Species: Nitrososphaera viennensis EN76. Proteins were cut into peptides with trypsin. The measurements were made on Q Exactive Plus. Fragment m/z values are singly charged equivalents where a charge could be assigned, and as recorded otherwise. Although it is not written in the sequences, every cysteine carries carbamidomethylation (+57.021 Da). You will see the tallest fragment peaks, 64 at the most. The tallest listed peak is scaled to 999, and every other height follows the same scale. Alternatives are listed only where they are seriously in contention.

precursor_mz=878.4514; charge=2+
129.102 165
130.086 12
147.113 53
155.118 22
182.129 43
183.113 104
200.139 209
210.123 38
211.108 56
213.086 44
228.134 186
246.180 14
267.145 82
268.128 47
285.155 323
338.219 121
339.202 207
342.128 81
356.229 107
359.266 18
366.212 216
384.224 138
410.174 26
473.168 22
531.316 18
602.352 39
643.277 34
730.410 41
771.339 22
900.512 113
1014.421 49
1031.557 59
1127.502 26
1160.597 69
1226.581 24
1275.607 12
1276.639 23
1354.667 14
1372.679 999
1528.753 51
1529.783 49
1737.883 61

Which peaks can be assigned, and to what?
y1 147.113; y2 246.180; y3 359.266; y5 531.316; y6 602.352; y7 730.410; y9 900.512; y10 1031.557; y11 1160.597; y13 1372.679; b2 228.134; b3 285.155; b4 384.224; y1-H2O 129.102; y1-NH3 130.086; y13-H2O 1354.667; b2-H2O 210.123; b2-NH3 211.108; b3-H2O 267.145; b3-NH3 268.128; b4-H2O 366.212; a2 200.139; a4 356.229; PD internal 213.086; PDE internal 342.128; PDEM internal 473.168; PDEMGL internal 643.277

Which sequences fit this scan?
* QVGVPDEMGLQAGDLVK [99%]